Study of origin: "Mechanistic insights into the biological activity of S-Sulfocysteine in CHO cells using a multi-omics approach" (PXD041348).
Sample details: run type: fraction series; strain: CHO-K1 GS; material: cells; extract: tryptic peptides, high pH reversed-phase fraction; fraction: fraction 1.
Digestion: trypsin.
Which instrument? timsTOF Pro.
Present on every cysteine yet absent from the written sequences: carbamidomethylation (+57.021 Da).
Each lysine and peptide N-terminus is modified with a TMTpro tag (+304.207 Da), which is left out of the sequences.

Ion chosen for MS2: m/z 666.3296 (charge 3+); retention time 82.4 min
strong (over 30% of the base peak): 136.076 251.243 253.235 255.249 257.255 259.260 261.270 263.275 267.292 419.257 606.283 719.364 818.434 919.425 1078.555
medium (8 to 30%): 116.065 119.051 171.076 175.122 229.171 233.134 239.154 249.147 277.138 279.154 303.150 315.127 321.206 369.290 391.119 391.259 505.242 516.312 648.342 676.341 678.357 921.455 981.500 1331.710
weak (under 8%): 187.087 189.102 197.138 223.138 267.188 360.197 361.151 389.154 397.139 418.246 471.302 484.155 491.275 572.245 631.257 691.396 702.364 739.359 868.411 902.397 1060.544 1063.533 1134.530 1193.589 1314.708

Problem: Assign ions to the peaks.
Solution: [(136.076, "Imm-Y"), (175.122, "y1"), (391.259, "a1"), (419.257, "b1"), (505.242, "y4"), (516.312, "b2"), (606.283, "y5"), (648.342, "a3"), (676.341, "b3"), (719.364, "y6"), (818.434, "y7"), (902.397, "b5-17"), (919.425, "b5"), (981.500, "y8"), (1060.544, "y9-18"), (1078.555, "y9"), (1193.589, "y10")]

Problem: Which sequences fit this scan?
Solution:
#1 NPCQDPYVLTSENR	99%

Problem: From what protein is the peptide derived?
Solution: EGF-containing fibulin-like extracellular matrix protein 1 (Efemp1, A0A9J7EZM5), residues 385 to 398; number of other genes with the same peptide: 1.